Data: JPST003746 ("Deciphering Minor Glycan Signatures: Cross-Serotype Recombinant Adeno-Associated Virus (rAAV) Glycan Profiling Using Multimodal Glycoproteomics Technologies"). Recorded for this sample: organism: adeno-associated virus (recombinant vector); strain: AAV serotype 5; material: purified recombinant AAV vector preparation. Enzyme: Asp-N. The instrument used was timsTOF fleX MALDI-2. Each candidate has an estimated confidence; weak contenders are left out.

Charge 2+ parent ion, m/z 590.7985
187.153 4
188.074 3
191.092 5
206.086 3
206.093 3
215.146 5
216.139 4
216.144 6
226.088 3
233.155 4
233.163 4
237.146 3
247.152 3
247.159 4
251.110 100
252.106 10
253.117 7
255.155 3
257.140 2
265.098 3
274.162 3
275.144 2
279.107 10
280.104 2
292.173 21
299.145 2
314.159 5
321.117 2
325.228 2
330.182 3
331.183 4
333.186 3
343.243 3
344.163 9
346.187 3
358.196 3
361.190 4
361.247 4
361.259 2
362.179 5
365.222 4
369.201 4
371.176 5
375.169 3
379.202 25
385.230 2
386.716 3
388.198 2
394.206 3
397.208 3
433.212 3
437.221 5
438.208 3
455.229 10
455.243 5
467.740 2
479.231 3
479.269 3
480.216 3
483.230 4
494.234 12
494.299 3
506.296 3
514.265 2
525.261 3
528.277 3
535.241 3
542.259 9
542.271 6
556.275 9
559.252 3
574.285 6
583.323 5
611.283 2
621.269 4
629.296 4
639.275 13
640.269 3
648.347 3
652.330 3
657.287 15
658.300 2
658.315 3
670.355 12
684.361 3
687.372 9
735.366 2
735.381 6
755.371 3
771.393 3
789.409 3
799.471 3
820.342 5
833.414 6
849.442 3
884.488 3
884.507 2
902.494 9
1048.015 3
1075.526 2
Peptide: DYSKYYKTI 0.98
PTMs: none; Elemental formula: C56H81N11O17; Monoisotopic mass: 1179.5812 Da; Error: +1.1 ppm; Bonds covered: 5 of 8; Measured neutral mass: 1179.582 Da
Matched peaks:
  657.287 b5
  639.275 b5-H2O
  494.234 b4
  670.355 y5-NH3
  687.372 y5
  902.494 y7
  820.342 b6
  629.296 a5
  361.247 y3
  640.269 b5-NH3
  525.261 b8++
  884.488 y7-H2O
  506.296 y4-H2O